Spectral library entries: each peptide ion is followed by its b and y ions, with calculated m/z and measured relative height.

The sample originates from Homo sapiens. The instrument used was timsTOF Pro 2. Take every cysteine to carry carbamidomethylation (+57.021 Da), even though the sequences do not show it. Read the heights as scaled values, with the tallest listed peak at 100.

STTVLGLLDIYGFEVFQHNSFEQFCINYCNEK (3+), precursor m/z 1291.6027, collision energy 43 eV
#1 290.135  51 b3
#2 389.203  80 b4
#3 390.198  77 y3
#4 502.287  100 b5
#5 550.229  85 y4
#6 559.309  77 b6
#7 672.393  71 b7
#8 713.292  16 y5
#9 785.477  41 b8
#10 827.335  51 y6
#11 900.504  57 b9
#12 1013.588  16 b10
#13 1059.444  62 y16^2+
#14 1111.560  20 b20^2+
#15 1132.978  34 y17^2+
#16 1176.651  57 b11
#17 1233.672  41 b12
#18 1247.518  75 y9
#19 1313.645  34 b23^2+
#20 1320.568  36 y20^2+
#21 1349.078  80 y21^2+
#22 1380.741  38 b13
#23 1387.179  36 b24^2+
#24 1430.610  16 y22^2+
#25 1467.194  23 b25^2+
#26 1544.666  43 y24^2+
#27 1580.758  43 b27^2+
#28 1601.208  46 y25^2+
#29 1608.852  36 b15
#30 1657.750  57 y26^2+
#31 1662.290  41 b28^2+
#32 1686.260  18 y27^2+

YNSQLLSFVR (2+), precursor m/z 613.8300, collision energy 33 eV
#1 274.187  32 y2
#2 278.114  20 b2
#3 365.146  31 b3
#4 421.256  20 y3
#5 493.204  10 b4
#6 508.288  100 y4
#7 606.288  15 b5
#8 621.372  99 y5
#9 719.372  12 b6
#10 734.456  52 y6
#11 862.515  23 y7
#12 949.547  42 y8
#13 1063.589  25 y9

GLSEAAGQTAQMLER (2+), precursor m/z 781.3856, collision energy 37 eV
#1 258.145  28 b3
#2 304.162  32 y2
#3 387.187  23 b4
#4 417.246  11 y3
#5 458.225  27 b5
#6 529.262  59 b6
#7 548.286  53 y4
#8 586.283  11 b7
#9 676.345  42 y5
#10 714.342  70 b8
#11 747.382  29 y6
#12 815.389  30 b9
#13 848.429  52 y7
#14 886.427  39 b10
#15 976.488  25 y8
#16 1014.485  24 b11
#17 1033.510  100 y9
#18 1104.547  66 y10
#19 1175.584  27 y11
#20 1304.626  22 y12
#21 1391.658  41 y13

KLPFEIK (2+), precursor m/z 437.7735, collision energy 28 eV
#1 389.239  31 y3
#2 536.308  62 y4
#3 615.350  61 b5
#4 633.361  100 y5
#5 746.445  24 y6

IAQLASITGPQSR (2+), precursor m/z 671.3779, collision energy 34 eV
#1 262.151  26 y2
#2 313.187  100 b3
#3 487.262  12 y4
#4 497.308  18 b5
#5 544.284  69 y5
#6 584.340  19 b6
#7 645.331  61 y6
#8 758.416  19 y7
#9 798.472  9 b8
#10 845.448  74 y8
#11 916.485  33 y9
#12 1029.569  32 y10
#13 1228.664  23 y12

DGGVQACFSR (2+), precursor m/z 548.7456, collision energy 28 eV
#1 262.151  29 y2
#2 329.146  18 b4
#3 409.219  52 y3
#4 569.250  52 y4
#5 640.287  79 y5
#6 768.346  100 y6
#7 867.414  36 y7
#8 924.436  30 y8

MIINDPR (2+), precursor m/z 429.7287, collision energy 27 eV
#1 245.132  29 b2
#2 272.172  100 y2
#3 387.199  25 y3
#4 501.242  16 y4
#5 587.286  16 b5
#6 614.326  50 y5
#7 727.410  58 y6

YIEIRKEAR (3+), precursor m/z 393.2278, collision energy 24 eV
#1 246.156  8 y2
#2 330.201  18 y5^2+
#3 375.199  18 y3
#4 386.743  32 y6^2+
#5 451.264  100 y7^2+
#6 503.294  21 y4
#7 507.806  21 y8^2+
#8 659.395  7 y5
#9 772.479  22 y6
#10 803.477  13 b6

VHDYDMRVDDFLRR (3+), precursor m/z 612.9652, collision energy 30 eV
#1 237.135  67 b2
#2 352.162  32 b3
#3 353.703  60 y5^2+
#4 566.248  62 b9^2+
#5 591.373  50 y4
#6 604.322  100 y9^2+
#7 630.252  13 b5
#8 706.399  64 y5
#9 743.367  51 y11^2+
#10 800.880  30 y12^2+
#11 821.426  26 y6
#12 831.888  61 b13^2+
#13 1016.462  38 b8
#14 1131.489  26 b9
#15 1246.516  12 b10

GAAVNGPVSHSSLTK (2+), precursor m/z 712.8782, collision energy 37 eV
#1 200.103  19 b3
#2 248.160  19 y2
#3 299.171  47 b4
#4 535.309  42 y5
#5 759.400  89 y7
#6 858.468  21 y8
#7 955.521  100 y9
#8 1012.542  47 y10
#9 1126.585  70 y11
#10 1177.596  45 b13

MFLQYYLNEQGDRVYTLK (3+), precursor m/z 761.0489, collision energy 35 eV
#1 260.197  55 y2
#2 279.116  56 b2
#3 361.245  44 y3
#4 390.242  40 y6^2+
#5 392.200  83 b3
#6 476.267  56 y8^2+
#7 520.259  38 b4
#8 524.308  32 y4
#9 540.296  38 y9^2+
#10 604.817  36 y10^2+
#11 661.839  18 y11^2+
#12 683.322  20 b5
#13 718.381  39 y12^2+
#14 779.477  30 y6
#15 799.912  43 y13^2+
#16 881.444  100 y14^2+
#17 945.473  66 y15^2+
#18 1002.015  71 y16^2+
#19 1075.549  49 y17^2+
#20 1079.584  10 y9
#21 1208.627  9 y10
#22 1322.670  8 y11
#23 1435.754  19 y12
#24 1502.662  10 b12
#25 1598.817  26 y13

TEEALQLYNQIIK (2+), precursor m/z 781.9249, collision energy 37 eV
#1 231.098  79 b2
#2 260.197  52 y2
#3 360.140  58 b3
#4 373.281  69 y3
#5 431.177  68 b4
#6 501.340  54 y4
#7 544.261  57 b5
#8 615.382  100 y5
#9 672.320  9 b6
#10 778.446  67 y6
#11 785.404  47 b7
#12 891.530  58 y7
#13 1019.588  46 y8
#14 1132.672  14 y9
#15 1203.710  11 y10
#16 1303.653  26 b11
#17 1332.752  9 y11
#18 1416.737  21 b12